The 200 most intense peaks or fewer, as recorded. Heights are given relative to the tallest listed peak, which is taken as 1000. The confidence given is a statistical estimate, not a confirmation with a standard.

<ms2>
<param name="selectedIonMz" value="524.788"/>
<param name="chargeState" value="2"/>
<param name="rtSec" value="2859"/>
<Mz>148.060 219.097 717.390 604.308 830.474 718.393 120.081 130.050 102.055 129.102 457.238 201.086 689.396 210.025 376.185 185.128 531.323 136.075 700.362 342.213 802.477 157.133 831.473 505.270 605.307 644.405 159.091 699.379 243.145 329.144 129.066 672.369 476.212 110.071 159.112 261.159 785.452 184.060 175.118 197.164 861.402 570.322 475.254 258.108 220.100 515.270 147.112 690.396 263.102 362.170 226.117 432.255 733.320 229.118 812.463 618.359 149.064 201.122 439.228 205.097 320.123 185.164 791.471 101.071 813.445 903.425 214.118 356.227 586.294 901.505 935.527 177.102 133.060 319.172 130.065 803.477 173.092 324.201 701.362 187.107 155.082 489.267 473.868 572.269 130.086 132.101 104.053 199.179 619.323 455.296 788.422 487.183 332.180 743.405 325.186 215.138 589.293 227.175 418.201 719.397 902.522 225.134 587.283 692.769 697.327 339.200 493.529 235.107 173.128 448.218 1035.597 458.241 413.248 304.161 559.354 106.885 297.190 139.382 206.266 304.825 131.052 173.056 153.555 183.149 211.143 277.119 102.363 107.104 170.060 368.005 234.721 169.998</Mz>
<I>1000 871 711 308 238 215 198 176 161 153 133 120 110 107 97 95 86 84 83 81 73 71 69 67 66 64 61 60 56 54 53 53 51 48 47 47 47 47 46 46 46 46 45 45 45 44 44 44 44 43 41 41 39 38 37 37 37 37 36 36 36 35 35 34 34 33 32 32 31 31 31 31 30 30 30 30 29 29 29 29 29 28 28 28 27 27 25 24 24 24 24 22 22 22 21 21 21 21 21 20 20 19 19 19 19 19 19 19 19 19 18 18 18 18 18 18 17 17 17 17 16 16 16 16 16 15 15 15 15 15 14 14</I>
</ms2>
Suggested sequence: KNVDFLIAE
Confidence: very high, 99%
Competing matches: none in contention
Mods: none; Chemical formula: C48H77N11O15; Calculated monoisotopic mass: 1047.5601 Da; Bond coverage: 7 of 8; Source protein: Betaine--homocysteine S-methyltransferase 1-like (LOC116294619, A0A6P8HSE7); Residues: 145-153; Neutral mass: 1047.561 Da; Order taken from the database: K1-N2
Ions assigned: 102.055 (immonium E), 120.081 (immonium F), 130.050 (y1-H2O+), 131.052 (y1-H2O+ M+1), 148.060 (y1+), 149.064 (y1+ M+1), 157.133 (internal IA-CO), 185.128 (internal IA), 199.179 (internal LI-CO), 201.086 (y2-H2O+), 214.118 (internal NV), 219.097 (y2+), 220.100 (y2+ M+1), 225.134 (b2-H2O+), 226.117 (b2-NH3+), 227.175 (internal LI), 235.107 (internal DF-CO), 243.145 (b2+), 261.159 (internal FL), 263.102 (internal DF), 324.201 (b3-H2O+), 325.186 (b3-NH3+), 329.144 (internal NVD), 332.180 (y3+), 342.213 (b3+), 362.170 (internal VDF), 376.185 (internal DFL), 439.228 (b4-H2O+), 457.238 (b4+), 458.241 (b4+ M+1), 475.254 (internal VDFL), 476.212 (internal NVDF), 489.267 (internal DFLI), 586.294 (b5-H2O+), 587.283 (b5-NH3+), 604.308 (b5+), 605.307 (b5+ M+1), 689.396 (a6+), 690.396 (a6+ M+1), 699.379 (b6-H2O+), 700.362 (b6-NH3+), 701.362 (b6-NH3+ M+1), 717.390 (b6+), 718.393 (b6+ M+1), 719.397 (b6+ M+2), 788.422 (y7-H2O+), 802.477 (a7+), 803.477 (a7+ M+1), 812.463 (b7-H2O+), 813.445 (b7-NH3+), 830.474 (b7+), 831.473 (b7+ M+1), 901.505 (b8+)

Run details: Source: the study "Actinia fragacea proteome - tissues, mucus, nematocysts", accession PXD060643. Sample source (organism): Actinia fragacea. Sample conditions: extract: SDT buffer protein extract, trypsin digest. The proteins had been digested by trypsin. Tandem mass spectra were obtained on Q Exactive HF.